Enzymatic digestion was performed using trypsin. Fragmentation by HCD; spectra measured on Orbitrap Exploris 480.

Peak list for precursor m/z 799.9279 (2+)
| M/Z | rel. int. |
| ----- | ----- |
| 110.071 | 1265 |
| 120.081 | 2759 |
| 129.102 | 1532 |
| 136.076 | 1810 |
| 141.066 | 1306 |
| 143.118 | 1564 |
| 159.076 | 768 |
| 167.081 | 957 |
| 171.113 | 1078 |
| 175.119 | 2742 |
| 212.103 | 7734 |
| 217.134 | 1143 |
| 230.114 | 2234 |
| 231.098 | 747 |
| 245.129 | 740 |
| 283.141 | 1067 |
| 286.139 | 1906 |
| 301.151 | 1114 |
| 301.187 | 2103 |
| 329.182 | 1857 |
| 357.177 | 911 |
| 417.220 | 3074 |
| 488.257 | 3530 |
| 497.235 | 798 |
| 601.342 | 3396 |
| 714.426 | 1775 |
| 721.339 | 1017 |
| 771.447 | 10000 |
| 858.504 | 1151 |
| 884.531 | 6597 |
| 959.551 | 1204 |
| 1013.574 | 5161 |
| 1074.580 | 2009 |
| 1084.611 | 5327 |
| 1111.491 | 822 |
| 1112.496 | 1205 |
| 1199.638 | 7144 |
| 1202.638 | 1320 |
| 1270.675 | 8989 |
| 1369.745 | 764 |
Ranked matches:
- GTAVADAELGLLAGGQR, probability 0.99
Modified residues: none
Theoretical neutral mass: 1597.8424 Da
Error: -0.7 ppm
Matched intensity: 79%
Cleavages seen: 13 of 16
Precursor neutral mass: 1597.841 Da
Fragment ions: b2-H2O+ = 141.07, internal-AV-CO = 143.12, b2+ = 159.08, internal-AV = 171.11, y1+ = 175.12, b3-H2O+ = 212.10, b3+ = 230.11, internal-VAD = 286.14, a4+ = 301.19, b4+ = 329.18, internal-AVAD = 357.18, y4+ = 417.22, y5+ = 488.26, b6-H2O+ = 497.24, y6+ = 601.34, y7+ = 714.43, y8+ = 771.45, y9+ = 884.53, y10+ = 1013.57, y11+ = 1084.61, y12+ = 1199.64, y13+ = 1270.68, y14+ = 1369.75